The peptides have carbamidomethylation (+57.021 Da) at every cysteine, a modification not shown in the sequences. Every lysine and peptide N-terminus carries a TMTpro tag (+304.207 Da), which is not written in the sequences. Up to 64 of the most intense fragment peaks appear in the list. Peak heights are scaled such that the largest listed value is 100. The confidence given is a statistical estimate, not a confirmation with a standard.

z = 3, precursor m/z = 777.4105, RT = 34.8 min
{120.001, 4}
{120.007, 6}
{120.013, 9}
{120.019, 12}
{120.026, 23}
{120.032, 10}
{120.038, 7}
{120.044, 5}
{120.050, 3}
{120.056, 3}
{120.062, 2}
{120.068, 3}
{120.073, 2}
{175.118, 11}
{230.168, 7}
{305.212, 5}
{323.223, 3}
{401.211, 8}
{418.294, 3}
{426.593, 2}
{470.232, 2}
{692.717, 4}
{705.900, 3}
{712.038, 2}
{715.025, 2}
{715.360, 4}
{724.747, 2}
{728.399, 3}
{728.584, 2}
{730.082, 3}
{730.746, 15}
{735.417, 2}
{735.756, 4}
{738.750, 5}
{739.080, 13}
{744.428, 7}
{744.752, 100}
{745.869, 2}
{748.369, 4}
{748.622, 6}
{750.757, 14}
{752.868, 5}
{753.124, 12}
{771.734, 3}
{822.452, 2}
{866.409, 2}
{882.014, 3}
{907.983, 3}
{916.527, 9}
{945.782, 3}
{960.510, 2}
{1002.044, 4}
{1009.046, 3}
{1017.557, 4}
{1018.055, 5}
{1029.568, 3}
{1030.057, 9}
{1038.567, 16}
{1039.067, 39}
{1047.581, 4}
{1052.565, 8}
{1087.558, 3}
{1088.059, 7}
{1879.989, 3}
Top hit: ISTKNEEPVRS(+79.97)PER
Confidence: very likely, 90%
Molecular formula: C84[13C]14H167N24[15N]4O34P | Monoisotopic mass: 2329.2288 Da | Precursor error: -8.2 ppm | Intensity explained: 32% | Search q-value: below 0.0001 | Measured neutral mass: 2329.210 Da | Residues whose order the peaks leave open: S2-E7, P8-R10, P12-E13
Fragment annotation:
* 175.118 = y1+
* 305.212 = cleaved tag
* 401.211 = y3+
* 418.294 = b1+
* 470.232 = y4-H3PO4+
* 705.900 = b7++
* 744.752 = parent-H3PO4+++
* 771.734 = parent-NH3+++
* 822.452 = y7-H3PO4+
* 882.014 = b10++
* 907.983 = y13-H3PO4++
* 916.527 = b11-H3PO4++
* 1029.568 = b13-H3PO4++

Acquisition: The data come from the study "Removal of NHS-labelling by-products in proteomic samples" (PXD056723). Organisms in this study: Homo sapiens and Bos taurus. Recorded for this sample: strain: Expi293; material: cell line tryptic peptides; treatment: pooled quench conditions; extract: phosphopeptide enriched (Zr IMAC); pooled channels: Tris, hydroxylamine, methylamine quench. Protein digestion was performed with trypsin. Data were collected with HCD fragmentation on Orbitrap Ascend.